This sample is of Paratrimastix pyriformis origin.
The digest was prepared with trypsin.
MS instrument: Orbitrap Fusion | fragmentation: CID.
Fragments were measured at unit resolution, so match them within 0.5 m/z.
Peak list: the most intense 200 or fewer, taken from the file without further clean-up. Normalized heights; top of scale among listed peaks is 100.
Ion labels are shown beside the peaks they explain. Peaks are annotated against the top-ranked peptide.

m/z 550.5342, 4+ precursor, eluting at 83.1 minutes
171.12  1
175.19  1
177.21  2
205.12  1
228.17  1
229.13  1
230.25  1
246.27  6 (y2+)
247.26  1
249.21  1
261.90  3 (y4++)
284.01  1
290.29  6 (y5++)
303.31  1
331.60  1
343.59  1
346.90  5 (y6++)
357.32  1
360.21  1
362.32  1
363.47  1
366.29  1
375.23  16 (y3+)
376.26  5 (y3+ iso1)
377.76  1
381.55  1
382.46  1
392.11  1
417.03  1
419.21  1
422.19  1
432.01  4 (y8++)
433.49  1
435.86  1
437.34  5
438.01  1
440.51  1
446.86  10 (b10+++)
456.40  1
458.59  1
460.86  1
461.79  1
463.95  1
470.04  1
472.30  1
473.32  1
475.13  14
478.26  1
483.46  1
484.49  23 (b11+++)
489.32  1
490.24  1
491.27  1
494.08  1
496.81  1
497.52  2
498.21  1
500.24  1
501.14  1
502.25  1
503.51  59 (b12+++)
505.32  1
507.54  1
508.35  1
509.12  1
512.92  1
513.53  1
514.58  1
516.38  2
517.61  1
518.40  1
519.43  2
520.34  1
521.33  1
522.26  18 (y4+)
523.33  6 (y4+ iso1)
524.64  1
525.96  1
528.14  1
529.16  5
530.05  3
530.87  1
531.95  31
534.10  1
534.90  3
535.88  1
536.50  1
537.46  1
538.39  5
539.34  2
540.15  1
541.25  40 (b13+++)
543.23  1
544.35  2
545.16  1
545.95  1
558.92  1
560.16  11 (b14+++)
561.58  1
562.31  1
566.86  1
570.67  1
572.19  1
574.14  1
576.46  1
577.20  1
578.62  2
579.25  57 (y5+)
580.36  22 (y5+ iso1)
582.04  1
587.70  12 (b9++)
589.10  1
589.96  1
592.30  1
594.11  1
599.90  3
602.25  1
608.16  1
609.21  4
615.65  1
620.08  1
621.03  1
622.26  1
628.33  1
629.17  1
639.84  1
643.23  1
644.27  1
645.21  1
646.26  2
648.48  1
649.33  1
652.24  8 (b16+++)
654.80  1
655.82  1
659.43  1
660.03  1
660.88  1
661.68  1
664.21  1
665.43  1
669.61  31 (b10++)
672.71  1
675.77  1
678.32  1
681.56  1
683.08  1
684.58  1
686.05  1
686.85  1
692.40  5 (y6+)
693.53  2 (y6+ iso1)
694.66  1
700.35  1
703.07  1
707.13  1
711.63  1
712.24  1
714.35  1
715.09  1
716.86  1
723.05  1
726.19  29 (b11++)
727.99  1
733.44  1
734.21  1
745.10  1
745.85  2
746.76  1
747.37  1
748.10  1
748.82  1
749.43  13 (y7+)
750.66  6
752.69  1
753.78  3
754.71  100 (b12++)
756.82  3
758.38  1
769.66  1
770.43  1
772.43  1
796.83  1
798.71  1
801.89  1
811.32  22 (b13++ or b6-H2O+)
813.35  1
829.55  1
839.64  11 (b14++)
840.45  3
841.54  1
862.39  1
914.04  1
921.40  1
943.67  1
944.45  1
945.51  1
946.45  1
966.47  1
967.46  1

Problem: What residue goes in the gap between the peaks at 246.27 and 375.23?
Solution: Peak-to-peak difference 128.96; matches glutamate (E), residue mass 129.04.

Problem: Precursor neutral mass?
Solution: 2198.108 Da. Working: subtract the proton mass 1.00728 from the m/z, then multiply by 4.

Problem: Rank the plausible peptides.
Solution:
  (tmt)-IEDGQGHHAYIGLGFEAR, probability 0.99

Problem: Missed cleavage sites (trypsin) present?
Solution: It has none.